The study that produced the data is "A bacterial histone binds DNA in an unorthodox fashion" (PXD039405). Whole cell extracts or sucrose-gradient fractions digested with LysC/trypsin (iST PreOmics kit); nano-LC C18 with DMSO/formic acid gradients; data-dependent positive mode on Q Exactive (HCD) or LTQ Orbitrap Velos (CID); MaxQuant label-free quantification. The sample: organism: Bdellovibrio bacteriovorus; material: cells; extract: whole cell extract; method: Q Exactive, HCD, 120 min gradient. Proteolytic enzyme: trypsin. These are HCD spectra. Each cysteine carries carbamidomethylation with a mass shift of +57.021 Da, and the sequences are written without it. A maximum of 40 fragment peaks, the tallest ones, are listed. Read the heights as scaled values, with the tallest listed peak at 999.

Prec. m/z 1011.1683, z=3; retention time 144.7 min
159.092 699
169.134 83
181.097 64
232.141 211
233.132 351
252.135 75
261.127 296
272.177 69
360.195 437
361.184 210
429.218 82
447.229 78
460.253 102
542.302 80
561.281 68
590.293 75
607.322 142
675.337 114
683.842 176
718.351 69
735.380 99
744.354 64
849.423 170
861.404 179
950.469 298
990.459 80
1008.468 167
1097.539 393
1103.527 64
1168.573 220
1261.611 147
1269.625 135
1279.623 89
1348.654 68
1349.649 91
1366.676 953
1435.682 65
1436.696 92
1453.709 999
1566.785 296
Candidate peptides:
1) M(ox)IVSIDADFLGTWISPTAFTNQFVEGR | 0.99
Mods: oxidation on M1
Calculated mass: 3030.4797 Da
Explained intensity: 94%
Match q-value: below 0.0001
Source protein: Molybdopterin oxidoreductase (B9G79_10835, A0A1Z3N9A3)
Taxon: Bdellovibrio bacteriovorus
Peak assignments: y2 (232.141); y3 (361.184); y3²⁺ (181.097); y4 (460.253); y5 (607.322); y6 (735.380); y7 (849.423); y8 (950.469); y9 (1097.539); y10 (1168.573); y11 (1269.625); y12 (1366.676); y12²⁺ (683.842); y13 (1453.709); y14 (1566.785); b2 (261.127); b3 (360.195); b4 (447.229); b6 (675.337); b8 (861.404); b9 (1008.468); b12 (1279.623); y5-NH3 (590.293); y6-NH3 (718.351); y12-H2O (1348.654); y12-NH3 (1349.649); y13-NH3 (1436.696); b4-H2O (429.218); b5-H2O (542.302); b9-H2O (990.459); b12-H2O (1261.611); a2 (233.132); imm. W (159.092)